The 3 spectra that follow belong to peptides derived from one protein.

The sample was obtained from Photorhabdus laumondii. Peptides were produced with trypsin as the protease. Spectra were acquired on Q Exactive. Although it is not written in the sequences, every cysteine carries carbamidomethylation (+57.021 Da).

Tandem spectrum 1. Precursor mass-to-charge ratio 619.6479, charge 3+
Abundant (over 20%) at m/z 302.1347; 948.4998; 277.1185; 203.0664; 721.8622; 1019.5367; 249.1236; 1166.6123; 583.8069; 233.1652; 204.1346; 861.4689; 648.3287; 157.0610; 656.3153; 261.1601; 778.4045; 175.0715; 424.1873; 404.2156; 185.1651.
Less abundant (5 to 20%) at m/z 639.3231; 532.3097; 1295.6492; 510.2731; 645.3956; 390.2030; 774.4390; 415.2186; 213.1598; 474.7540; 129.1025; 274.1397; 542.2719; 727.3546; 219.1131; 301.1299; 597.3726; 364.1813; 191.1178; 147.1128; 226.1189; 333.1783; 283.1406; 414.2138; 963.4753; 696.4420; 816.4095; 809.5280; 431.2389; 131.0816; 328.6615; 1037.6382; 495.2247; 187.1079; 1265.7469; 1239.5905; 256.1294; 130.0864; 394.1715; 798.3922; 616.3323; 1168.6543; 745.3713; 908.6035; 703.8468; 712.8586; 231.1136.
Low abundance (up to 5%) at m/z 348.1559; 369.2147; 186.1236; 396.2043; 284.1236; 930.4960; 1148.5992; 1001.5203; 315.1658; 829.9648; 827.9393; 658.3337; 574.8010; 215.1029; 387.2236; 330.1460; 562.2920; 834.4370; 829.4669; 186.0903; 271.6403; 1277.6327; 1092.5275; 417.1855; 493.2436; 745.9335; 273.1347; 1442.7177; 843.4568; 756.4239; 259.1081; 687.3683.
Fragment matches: 147.1128 -> y1 | 204.1346 -> y2 | 333.1783 -> y3 | 404.2156 -> y4 | 532.3097 -> y5 | 645.3956 -> y6 | 774.4390 -> y7 | 861.4689 -> y8 | 431.2389 -> y8²⁺ | 948.4998 -> y9 | 474.7540 -> y9²⁺ | 1019.5367 -> y10 | 510.2731 -> y10²⁺ | 1166.6123 -> y11 | 583.8069 -> y11²⁺ | 1295.6492 -> y12 | 648.3287 -> y12²⁺ | 1442.7177 -> y13 | 721.8622 -> y13²⁺ | 778.4045 -> y14²⁺ | 827.9393 -> y15²⁺ | 203.0664 -> b2 | 302.1347 -> b3 | 415.2186 -> b4 | 562.2920 -> b5 | 129.1025 -> y1-H2O | 130.0864 -> y1-NH3 | 186.1236 -> y2-H2O | 187.1079 -> y2-NH3 | 315.1658 -> y3-H2O | 756.4239 -> y7-H2O | 843.4568 -> y8-H2O | 930.4960 -> y9-H2O | 1001.5203 -> y10-H2O | 1148.5992 -> y11-H2O | 574.8010 -> y11-H2O²⁺ | 1277.6327 -> y12-H2O | 639.3231 -> y12-H2O²⁺ | 712.8586 -> y13-H2O²⁺ | 284.1236 -> b3-H2O | 175.0715 -> a2 | 274.1397 -> a3 | 387.2236 -> a4 | 185.1651 -> int. VL-CO | 191.1178 -> int. FA-CO | 213.1598 -> int. VL | 215.1029 -> int. DV | 219.1131 -> int. FA | 233.1652 -> int. LF-CO | 249.1236 -> int. FE-CO | 259.1081 -> int. FE-H2O | 261.1601 -> int. LF | 277.1185 -> int. FE | 330.1460 -> int. EFA-H2O | 348.1559 -> int. EFA | 390.2030 -> int. LFE | 424.1873 -> int. FEF | 495.2247 -> int. FEFA
Sequences that fit:
* SDVLFEFASSELKAEGK (prob. 0.99)
Probably co-isolated: HYLQNAAQGPQVEEVLVSHLLK [z=4] - 301.1299 -> b2 | 414.2138 -> b3 | 542.2719 -> b4 | 597.3726 -> y5 | 656.3153 -> b5 | 696.4420 -> y6 | 727.3546 -> b6 | 798.3922 -> b7 | 809.5280 -> y7 | 908.6035 -> y8 | 1037.6382 -> y9 | 1265.7469 -> y11

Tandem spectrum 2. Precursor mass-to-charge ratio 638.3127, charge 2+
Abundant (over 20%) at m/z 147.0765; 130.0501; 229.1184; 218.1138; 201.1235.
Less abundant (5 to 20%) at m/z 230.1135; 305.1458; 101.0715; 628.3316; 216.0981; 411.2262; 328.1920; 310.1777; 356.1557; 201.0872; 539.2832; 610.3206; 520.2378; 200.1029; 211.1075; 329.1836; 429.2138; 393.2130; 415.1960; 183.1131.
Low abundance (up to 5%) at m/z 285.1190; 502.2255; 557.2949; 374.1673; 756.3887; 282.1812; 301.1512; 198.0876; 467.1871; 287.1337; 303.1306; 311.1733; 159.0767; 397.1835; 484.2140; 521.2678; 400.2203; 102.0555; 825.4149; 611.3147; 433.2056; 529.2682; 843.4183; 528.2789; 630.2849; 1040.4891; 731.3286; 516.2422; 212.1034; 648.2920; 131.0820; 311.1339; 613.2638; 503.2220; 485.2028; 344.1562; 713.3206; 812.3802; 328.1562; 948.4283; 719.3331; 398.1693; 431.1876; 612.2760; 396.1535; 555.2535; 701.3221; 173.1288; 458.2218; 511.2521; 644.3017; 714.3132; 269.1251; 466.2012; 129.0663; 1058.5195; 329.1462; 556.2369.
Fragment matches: 147.0765 -> y1 | 218.1138 -> y2 | 305.1458 -> y3 | 433.2056 -> y4 | 520.2378 -> y5 | 648.2920 -> y6 | 719.3331 -> y7 | 948.4283 -> y9 | 229.1184 -> b2 | 328.1920 -> b3 | 557.2949 -> b5 | 628.3316 -> b6 | 756.3887 -> b7 | 843.4183 -> b8 | 1058.5195 -> b10 | 129.0663 -> y1-H2O | 130.0501 -> y1-NH3 | 200.1029 -> y2-H2O | 201.0872 -> y2-NH3 | 287.1337 -> y3-H2O | 415.1960 -> y4-H2O | 502.2255 -> y5-H2O | 630.2849 -> y6-H2O | 701.3221 -> y7-H2O | 211.1075 -> b2-H2O | 310.1777 -> b3-H2O | 411.2262 -> b4-H2O | 539.2832 -> b5-H2O | 610.3206 -> b6-H2O | 825.4149 -> b8-H2O | 1040.4891 -> b10-H2O | 102.0555 -> a1 | 201.1235 -> a2 | 131.0820 -> int. SA-CO | 159.0767 -> int. SA | 198.0876 -> int. QS-H2O | 212.1034 -> int. TQ-H2O | 216.0981 -> int. QS | 230.1135 -> int. TQ | 285.1190 -> int. SQS-H2O | 301.1512 -> int. TQA | 303.1306 -> int. SQS | 311.1733 -> int. VTQ-H2O | 328.1562 -> int. QAQ | 329.1836 -> int. VTQ | 344.1562 -> int. QSQ | 374.1673 -> int. SQSA | 400.2203 -> int. VTQA | 429.2138 -> int. TQAQ | 431.1876 -> int. QSQS | 101.0715 -> immonium Q | 503.2220 -> y5-H2O 13C | 611.3147 -> b6-H2O 13C
Sequences that fit:
* EVVTQAQSQSAQ (prob. 0.99)

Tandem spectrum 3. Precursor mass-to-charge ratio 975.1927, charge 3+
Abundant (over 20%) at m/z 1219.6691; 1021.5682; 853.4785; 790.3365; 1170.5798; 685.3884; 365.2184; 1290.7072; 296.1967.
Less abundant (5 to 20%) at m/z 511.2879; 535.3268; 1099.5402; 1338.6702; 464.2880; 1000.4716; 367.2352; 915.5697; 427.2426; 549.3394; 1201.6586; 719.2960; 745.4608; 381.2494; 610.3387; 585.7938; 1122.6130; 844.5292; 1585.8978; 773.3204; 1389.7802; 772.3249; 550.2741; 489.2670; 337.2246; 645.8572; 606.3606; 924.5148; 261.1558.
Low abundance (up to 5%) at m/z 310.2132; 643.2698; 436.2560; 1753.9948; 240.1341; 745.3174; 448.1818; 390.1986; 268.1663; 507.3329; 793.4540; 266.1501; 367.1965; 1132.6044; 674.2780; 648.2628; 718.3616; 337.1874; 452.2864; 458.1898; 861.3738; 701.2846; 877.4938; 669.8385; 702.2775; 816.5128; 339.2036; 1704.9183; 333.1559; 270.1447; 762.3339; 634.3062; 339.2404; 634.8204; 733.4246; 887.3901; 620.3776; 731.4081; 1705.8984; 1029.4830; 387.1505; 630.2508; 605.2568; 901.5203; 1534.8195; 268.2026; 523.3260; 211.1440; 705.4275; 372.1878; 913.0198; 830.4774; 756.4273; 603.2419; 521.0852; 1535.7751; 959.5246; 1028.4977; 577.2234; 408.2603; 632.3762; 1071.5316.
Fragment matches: 261.1558 -> y2 | 390.1986 -> y3 | 489.2670 -> y4 | 685.3884 -> y6 | 756.4273 -> y7 | 853.4785 -> y8 | 427.2426 -> y8²⁺ | 924.5148 -> y9 | 1021.5682 -> y10 | 511.2879 -> y10²⁺ | 1122.6130 -> y11 | 1219.6691 -> y12 | 610.3387 -> y12²⁺ | 1290.7072 -> y13 | 645.8572 -> y13²⁺ | 1389.7802 -> y14 | 1585.8978 -> y16 | 793.4540 -> y16²⁺ | 1753.9948 -> y18 | 877.4938 -> y18²⁺ | 913.0198 -> y19²⁺ | 333.1559 -> b3 | 448.1818 -> b4 | 577.2234 -> b5 | 648.2628 -> b6 | 719.2960 -> b7 | 790.3365 -> b8 | 887.3901 -> b9 | 1000.4716 -> b10 | 1099.5402 -> b11 | 1170.5798 -> b12 | 1338.6702 -> b14 | 372.1878 -> y3-H2O | 1201.6586 -> y12-H2O | 630.2508 -> b6-H2O | 701.2846 -> b7-H2O | 702.2775 -> b7-NH3 | 772.3249 -> b8-H2O | 762.3339 -> a8 | 211.1440 -> int. PI | 240.1341 -> int. AAP | 266.1501 -> int. PAP | 268.1663 -> int. VAP | 270.1447 -> int. APT | 296.1967 -> int. PVV | 310.2132 -> int. PIV | 337.1874 -> int. APAP | 339.2036 -> int. VAPA | 365.2184 -> int. PAPV | 367.1965 -> int. APTP | 367.2352 -> int. APVV | 381.2494 -> int. APIV | 387.1505 -> int. DEAA | 464.2880 -> int. PAPVV | 535.3268 -> int. PAPVVA | 549.3394 -> int. PIVAPA
Sequences that fit:
* FGQDEAAAPIVAPAPVVAPTPAPAPVVENK (prob. 0.99)

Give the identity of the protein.
Outer membrane protein A (ompA, A0A6L9JDQ2).

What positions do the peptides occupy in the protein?
FGQDEAAAPIVAPAPVVAPTPAPAPVVENK (203-232), SDVLFEFASSELKAEGK (238-254), EVVTQAQSQSAQ (357-368).

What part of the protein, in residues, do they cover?
16%, that is 59 of 368 residues.